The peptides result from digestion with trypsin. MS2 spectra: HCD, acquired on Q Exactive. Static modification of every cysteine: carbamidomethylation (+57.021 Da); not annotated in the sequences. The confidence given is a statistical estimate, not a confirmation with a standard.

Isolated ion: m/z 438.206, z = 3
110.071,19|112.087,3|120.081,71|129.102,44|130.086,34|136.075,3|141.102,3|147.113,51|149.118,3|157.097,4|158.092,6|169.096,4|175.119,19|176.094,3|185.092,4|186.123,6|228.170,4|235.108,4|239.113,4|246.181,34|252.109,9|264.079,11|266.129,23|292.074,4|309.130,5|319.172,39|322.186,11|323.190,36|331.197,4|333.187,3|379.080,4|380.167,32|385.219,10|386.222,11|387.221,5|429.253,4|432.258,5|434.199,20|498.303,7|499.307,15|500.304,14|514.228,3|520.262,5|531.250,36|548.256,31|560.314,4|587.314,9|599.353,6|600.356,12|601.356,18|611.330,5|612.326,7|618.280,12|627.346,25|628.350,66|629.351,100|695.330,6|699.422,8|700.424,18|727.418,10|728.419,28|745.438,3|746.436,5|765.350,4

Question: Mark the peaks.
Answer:
* 175.119 = y1 +R
* 319.172 = y3 +GS
* 434.199 = y4 +D
* 531.250 = y5 +P
* 266.129 = y5^2
* 618.280 = y6 +S
* 765.350 = y7 +F
* 252.109 = b2 +HN
* 309.130 = b3 +G
* 380.167 = b4 +A
* 239.113 = b5^2 +P
* 548.256 = b6 +A
* 695.330 = b7 +F
* 158.092 = y1-17
* 514.228 = y5-17
* 520.262 = a6
* 110.071 = immonium H
* 112.087 = immonium R-17
* 120.081 = immonium F

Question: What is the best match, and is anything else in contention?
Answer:
1. HNGAPAFSPDGSR (99%)

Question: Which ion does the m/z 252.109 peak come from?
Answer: The identity of the m/z 252.109 peak is b2: the first 2 residues (HN), charge 1+.

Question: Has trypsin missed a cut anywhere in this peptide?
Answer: No, none.

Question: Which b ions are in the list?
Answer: b2, b3, b4, b5, b6 and b7.